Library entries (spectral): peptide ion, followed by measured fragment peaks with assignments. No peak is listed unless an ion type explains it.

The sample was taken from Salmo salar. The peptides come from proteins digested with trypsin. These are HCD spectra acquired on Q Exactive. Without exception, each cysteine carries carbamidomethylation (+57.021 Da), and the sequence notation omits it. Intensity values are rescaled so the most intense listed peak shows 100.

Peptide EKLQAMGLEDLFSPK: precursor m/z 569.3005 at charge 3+
101.072 [9] = immonium Q
102.056 [28] = a1
104.053 [51] = immonium M
120.081 [53] = immonium F
129.103 [48] = y1-18
130.087 [13] = y1-17
143.118 [33] = int GL-28
147.113 [29] = y1
171.113 [18] = int GL
200.103 [7] = int QA
201.124 [15] = int DL-28
226.155 [23] = y2-18
229.118 [9] = int DL
240.134 [18] = b2-18
242.151 [14] = int LQ
244.166 [100] = y2
245.078 [9] = int ED
258.146 [10] = b2
313.188 [18] = y3-18
331.198 [62] = y3
353.219 [10] = b3-18
358.163 [8] = int LED
460.260 [15] = y4-18
478.266 [30] = y4
481.275 [8] = b4-18
552.317 [13] = b5-18
591.353 [23] = y5
706.379 [46] = y6
740.375 [13] = b7-18
758.392 [12] = b7
817.415 [9] = y7-18
835.421 [47] = y7
1005.528 [19] = y9
Chance of being right: 99%

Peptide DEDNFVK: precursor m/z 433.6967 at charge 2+
102.055 [26] = immonium E
120.080 [30] = immonium F
129.102 [49] = y1-18
130.086 [65] = y1-17
147.112 [100] = y1
217.081 [88] = a2
245.075 [25] = b2
246.180 [39] = y2
377.144 [33] = int DNF
393.246 [10] = y3
507.289 [11] = y4
622.317 [35] = y5
Chance of being right: 99%